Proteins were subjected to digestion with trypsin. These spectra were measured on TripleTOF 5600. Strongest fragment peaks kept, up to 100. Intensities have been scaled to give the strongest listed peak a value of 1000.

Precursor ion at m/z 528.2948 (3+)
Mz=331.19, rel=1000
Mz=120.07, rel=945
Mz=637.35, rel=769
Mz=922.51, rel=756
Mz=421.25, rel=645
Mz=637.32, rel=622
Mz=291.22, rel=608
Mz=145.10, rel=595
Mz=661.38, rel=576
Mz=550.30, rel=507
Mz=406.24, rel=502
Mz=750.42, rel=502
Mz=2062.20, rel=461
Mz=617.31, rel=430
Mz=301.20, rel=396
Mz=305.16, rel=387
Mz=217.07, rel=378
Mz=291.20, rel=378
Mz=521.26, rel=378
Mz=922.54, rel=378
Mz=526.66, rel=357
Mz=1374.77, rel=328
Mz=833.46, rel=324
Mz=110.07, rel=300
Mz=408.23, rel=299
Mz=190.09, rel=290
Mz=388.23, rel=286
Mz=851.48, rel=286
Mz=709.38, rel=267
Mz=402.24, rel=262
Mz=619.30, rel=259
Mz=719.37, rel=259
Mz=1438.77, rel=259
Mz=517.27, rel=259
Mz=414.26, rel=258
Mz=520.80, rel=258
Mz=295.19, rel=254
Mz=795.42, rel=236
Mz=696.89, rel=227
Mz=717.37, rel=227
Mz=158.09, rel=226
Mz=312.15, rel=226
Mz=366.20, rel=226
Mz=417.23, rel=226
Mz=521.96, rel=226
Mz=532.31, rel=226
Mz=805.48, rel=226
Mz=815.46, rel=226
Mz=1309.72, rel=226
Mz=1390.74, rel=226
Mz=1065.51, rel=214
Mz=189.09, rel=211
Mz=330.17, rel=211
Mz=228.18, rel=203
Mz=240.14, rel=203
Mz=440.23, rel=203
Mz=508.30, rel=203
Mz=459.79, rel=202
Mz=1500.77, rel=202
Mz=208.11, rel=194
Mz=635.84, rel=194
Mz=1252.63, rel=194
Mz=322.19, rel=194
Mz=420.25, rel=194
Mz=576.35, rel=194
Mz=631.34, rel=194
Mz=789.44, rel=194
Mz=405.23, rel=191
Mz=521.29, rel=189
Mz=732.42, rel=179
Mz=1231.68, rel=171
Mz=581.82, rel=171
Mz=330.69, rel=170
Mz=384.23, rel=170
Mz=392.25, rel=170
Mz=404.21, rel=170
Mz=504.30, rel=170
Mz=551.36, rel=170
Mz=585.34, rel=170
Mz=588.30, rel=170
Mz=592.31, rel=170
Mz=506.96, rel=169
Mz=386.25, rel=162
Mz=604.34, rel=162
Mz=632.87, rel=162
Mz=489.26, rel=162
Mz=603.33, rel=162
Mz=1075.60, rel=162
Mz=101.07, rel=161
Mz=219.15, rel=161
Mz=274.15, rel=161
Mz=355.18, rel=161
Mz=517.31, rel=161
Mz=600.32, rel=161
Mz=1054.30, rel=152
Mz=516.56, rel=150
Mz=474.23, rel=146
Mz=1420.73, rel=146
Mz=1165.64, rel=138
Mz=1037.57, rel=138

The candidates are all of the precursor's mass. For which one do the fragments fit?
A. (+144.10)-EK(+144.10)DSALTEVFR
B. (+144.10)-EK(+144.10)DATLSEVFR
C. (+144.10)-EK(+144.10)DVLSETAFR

B - (+144.10)-EK(+144.10)DATLSEVFR.

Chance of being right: 99%
Peak identities: 158.09 y1-NH3; 274.15 b1; 305.16 y2-NH3; 322.19 y2; 331.19 b3++; 408.23 b5-H2O++; 417.23 b5++; 421.25 y3; 550.30 y4; 581.82 b8++; 631.34 b9++; 637.32 y5; 661.38 b3; 732.42 b4; 750.42 y6; 815.46 b5-H2O; 833.46 b5; 851.48 y7; 922.51 y8; 1309.72 y10; 1390.74 b10-H2O